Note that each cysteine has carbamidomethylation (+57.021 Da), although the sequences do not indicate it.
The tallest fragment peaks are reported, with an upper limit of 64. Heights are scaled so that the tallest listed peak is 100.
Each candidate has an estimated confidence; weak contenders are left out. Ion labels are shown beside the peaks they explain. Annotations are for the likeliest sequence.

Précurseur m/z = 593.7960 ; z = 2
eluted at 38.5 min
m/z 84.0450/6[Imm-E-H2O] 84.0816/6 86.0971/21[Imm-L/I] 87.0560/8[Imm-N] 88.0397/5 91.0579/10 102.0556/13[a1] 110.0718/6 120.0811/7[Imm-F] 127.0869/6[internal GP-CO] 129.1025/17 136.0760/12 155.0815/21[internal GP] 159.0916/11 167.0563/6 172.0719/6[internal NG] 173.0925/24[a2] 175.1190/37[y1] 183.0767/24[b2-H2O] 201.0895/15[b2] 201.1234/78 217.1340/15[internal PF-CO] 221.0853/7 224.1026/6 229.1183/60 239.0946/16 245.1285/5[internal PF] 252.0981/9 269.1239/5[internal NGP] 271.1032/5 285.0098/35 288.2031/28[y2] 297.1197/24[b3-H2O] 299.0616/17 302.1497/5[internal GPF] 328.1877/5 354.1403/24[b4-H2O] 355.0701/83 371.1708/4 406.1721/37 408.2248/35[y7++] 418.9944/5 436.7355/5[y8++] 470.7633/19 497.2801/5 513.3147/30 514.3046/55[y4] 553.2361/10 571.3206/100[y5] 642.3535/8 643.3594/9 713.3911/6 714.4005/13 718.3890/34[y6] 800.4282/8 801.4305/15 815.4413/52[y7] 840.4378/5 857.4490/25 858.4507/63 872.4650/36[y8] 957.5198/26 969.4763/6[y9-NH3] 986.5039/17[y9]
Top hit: EANGPFGPELR
Assignment confidence: almost certain, 99%
Monoisotopic mass: 1185.5778 Da | Explained intensity: 48% | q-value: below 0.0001 | Species: Frankia alni | Observed mass: 1185.577 Da | Residues the ladder does not order: E1-A2, P8-E9
Probably co-isolated: DIVGSAEPLGAR, charge 2, m/z 592.82; its peaks: b2 229.1183, b3 328.1877, y5 513.3147, y6 642.3535, y7 713.3911, y8 800.4282, y9 857.4490

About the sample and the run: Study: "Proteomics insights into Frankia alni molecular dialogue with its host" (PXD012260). The sample originates from Frankia alni ACN14a. Recorded for this sample: strain: ACN14a. Enzyme: trypsin. Instrument = Q Exactive.